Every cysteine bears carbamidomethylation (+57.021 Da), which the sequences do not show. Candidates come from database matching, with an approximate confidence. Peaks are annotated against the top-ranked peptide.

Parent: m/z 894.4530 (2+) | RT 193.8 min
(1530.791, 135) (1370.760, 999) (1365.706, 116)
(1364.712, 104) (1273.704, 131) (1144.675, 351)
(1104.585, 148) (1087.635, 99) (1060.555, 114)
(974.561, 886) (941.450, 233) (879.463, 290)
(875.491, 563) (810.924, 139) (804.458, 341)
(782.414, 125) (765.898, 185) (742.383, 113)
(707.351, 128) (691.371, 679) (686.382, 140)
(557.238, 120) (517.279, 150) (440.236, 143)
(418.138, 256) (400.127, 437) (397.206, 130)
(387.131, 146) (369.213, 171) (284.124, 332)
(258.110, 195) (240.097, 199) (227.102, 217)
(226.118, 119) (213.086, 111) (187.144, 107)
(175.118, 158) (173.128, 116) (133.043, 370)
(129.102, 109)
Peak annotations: y1 175.12, y6 691.37, y7 804.46, y8 875.49, y9 974.56, y10 1087.64, y11 1144.68, y12 1273.70, y13 1370.76, y14 1530.79, y14++ 765.90, b2 258.11, b3 418.14, b2-H2O 240.10, b3-H2O 400.13, internal PE 227.10, internal PEG 284.12, internal CPE 387.13, internal PEGI 397.21, immonium C(cam) 133.04
Best candidate: EQCPEGIVAISTNTLR, probability 99%
Calculated mass: 1786.8883 Da; Backbone bonds with an ion: 10 of 15; Species: Homo sapiens

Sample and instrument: Species: Homo sapiens. Fragmentation: HCD.